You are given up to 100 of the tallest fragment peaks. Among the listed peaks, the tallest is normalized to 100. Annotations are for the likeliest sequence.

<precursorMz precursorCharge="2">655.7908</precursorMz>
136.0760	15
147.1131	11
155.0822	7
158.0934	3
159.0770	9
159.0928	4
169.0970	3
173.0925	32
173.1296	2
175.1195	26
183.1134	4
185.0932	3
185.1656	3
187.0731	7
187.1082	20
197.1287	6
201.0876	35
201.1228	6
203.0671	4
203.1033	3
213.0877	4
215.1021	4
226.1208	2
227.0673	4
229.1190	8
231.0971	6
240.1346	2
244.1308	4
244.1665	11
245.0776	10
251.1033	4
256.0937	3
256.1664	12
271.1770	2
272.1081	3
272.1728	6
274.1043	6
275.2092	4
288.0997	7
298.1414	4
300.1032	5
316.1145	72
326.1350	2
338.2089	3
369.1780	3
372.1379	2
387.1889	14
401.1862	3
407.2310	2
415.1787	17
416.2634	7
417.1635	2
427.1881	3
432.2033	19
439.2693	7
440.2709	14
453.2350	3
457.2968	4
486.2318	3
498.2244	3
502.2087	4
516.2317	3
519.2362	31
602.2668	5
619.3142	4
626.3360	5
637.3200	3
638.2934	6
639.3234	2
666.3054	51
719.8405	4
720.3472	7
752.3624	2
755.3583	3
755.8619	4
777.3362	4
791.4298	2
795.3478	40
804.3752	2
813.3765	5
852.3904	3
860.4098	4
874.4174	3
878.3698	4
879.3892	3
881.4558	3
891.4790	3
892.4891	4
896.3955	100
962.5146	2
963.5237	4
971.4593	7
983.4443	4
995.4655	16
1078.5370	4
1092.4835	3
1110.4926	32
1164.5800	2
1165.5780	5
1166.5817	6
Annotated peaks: y1+ +R 175.12 | y3+ +PC[+57.0215] 432.20 | y4+ +S 519.24 | y5+ +F 666.31 | y6+ +E 795.35 | y7+ +T 896.40 | y8+ +V 995.47 | y9+ +D 1110.49 | b2+ +AE 201.09 | b3+ +D 316.11 | b5+ +VT 516.23 | y1-NH3+ 158.09 | y4-NH3+ 502.21 | y6-H2O+ 777.34 | y9-H2O+ 1092.48 | a2+ 173.09 | int. VT-CO 173.13 | int. VT-H2O 183.11 | int. SP 185.09 | int. DV-CO 187.11 | int. VT 201.12 | int. TE-CO 203.10 | int. TE-H2O 213.09 | int. DV 215.10 | int. ED-H2O 227.07 | int. TE 231.10 | int. ED 245.08
Matches: {"AEDVTEFSPC[+57.0215]R": "firm"}
Monoisotopic mass: 1309.5609 Da
Intensity explained: 60%
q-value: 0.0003

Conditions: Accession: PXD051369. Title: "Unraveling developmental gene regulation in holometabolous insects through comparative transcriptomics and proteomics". Species: Bombyx mori. Recorded for this sample: material: whole animal; time: pupa, day 3 post-pupation; stage: pupa. For digestion, trypsin was used. Instrument and fragmentation method: Orbitrap Exploris 480, HCD.